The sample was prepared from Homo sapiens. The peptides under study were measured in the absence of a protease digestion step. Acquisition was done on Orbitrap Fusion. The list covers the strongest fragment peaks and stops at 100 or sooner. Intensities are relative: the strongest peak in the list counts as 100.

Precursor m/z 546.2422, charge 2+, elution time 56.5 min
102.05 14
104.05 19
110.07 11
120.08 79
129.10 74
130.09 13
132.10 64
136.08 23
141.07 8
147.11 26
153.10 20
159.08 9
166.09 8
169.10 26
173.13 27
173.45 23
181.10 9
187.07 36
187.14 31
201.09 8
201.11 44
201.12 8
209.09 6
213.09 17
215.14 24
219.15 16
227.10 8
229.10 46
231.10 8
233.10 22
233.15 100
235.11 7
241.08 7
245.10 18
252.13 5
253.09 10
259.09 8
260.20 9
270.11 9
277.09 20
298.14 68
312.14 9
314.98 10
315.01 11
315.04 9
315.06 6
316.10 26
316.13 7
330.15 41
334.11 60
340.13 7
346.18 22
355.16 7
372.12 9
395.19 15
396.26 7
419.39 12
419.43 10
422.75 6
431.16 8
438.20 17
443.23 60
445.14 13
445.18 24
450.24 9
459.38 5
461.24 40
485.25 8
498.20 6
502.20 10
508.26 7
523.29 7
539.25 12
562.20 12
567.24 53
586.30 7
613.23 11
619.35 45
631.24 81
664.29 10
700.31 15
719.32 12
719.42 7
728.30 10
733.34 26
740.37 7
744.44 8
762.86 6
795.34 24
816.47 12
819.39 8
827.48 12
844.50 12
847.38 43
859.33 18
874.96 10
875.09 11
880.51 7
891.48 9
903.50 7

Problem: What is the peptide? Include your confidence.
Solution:
* GEM[Oxidation]PAEPMTI - 0.99

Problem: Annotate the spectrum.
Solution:
m/z 132.10: y1+
m/z 233.15: y2+
m/z 461.24: y4+
m/z 187.07: b2+
m/z 334.11: b3+
m/z 431.16: b4+
m/z 502.20: b5+
m/z 631.24: b6+
m/z 728.30: b7+
m/z 859.33: b8+
m/z 215.14: y2-H2O+
m/z 346.18: y3-H2O+
m/z 443.23: y4-H2O+
m/z 740.37: y7-H2O+
m/z 270.11: b3-CH4SO+
m/z 316.10: b3-H2O+
m/z 438.20: b5-CH4SO+
m/z 567.24: b6-CH4SO+
m/z 613.23: b6-H2O+
m/z 664.29: b7-CH4SO+
m/z 795.34: b8-CH4SO+
m/z 159.08: a2+
m/z 298.14: internal PAE
m/z 312.14: internal PMT-H2O
m/z 316.13: internal M[Oxidation]PA
m/z 330.15: internal PMT
m/z 395.19: internal PAEP
m/z 445.18: internal EM[Oxidation]PA
m/z 102.05: imm. E
m/z 104.05: imm. M

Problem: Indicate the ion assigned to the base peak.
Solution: m/z 233.15 is labelled y2+, which refers to the last 2 residues (TI), charge 1+.

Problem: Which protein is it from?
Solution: NAD(P)H-hydrate epimerase (NAXE, Q8NCW5), residues 167 to 176.